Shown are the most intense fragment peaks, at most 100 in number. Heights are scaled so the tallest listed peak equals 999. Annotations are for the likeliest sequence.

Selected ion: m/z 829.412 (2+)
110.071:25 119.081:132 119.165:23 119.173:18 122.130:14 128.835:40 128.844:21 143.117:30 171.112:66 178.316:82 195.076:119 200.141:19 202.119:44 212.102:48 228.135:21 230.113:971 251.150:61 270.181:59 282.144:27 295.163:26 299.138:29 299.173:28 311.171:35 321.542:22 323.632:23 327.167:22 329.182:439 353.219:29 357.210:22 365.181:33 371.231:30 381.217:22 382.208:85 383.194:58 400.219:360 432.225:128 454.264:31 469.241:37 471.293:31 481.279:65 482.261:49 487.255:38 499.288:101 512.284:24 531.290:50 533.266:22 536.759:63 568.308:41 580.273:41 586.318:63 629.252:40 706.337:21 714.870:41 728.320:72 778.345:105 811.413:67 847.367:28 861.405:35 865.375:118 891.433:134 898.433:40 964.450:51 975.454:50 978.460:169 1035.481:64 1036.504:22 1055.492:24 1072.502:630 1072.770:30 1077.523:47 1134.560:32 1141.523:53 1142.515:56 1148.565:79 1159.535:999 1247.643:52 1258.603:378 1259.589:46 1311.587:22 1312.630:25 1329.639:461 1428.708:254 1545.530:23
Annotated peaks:
| m/z | ion |
|---|---|
| 1159.54 | y10+ |
| 230.11 | b2+ |
| 1072.50 | y9+ |
| 1329.64 | y12+ |
| 329.18 | b3+ |
| 1258.60 | y11+ |
| 400.22 | b4+ |
| 1428.71 | y13+ |
| 432.23 | y3+ |
| 499.29 | b5+ |
| 382.21 | b4-H2O+ |
| 171.11 | internal VA |
| 481.28 | b5-H2O+ |
| 536.76 | y9++ |
| 586.32 | b6+ |
| 251.15 | internal HI |
| 270.18 | internal VAV |
| 383.19 | b4-NH3+ |
| 1142.52 | y10-NH3+ |
| 1141.52 | y10-H2O+ |
| 975.45 | y8+ |
| 531.29 | y4+ |
| 482.26 | b5-NH3+ |
| 212.10 | b2-H2O+ |
| 202.12 | a2+ |
| 568.31 | b6-H2O+ |
| 580.27 | y10++ |
| 311.17 | b3-H2O+ |
| 861.41 | y7+ |
| 471.29 | a5+ |
| 143.12 | internal VA-CO |
| 299.17 | internal QVA |
| 295.16 | y2+ |
| 110.07 | H immonium |
| 1312.63 | y12-NH3+ |
| 1055.49 | y9-NH3+ |
| 357.21 | internal VAVS |
| 706.34 | y13-NH3++ |
| 228.14 | internal QV |
| 200.14 | internal QV-CO |
First choice: TQVAVSPNSNEVHIY 99%
Theoretical neutral mass: 1656.8107 Da
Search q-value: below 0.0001
Residues the ladder does not order: T1-Q2, S9-E11, I14-Y15

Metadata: The study covers Yarrowia lipolytica and Rhodotorula toruloides. Sample conditions: strain: IFO0880; material: cells; method: label-free data-dependent acquisition, Orbitrap Fusion Lumos. The proteins had been digested by trypsin. Precursors were fragmented using HCD.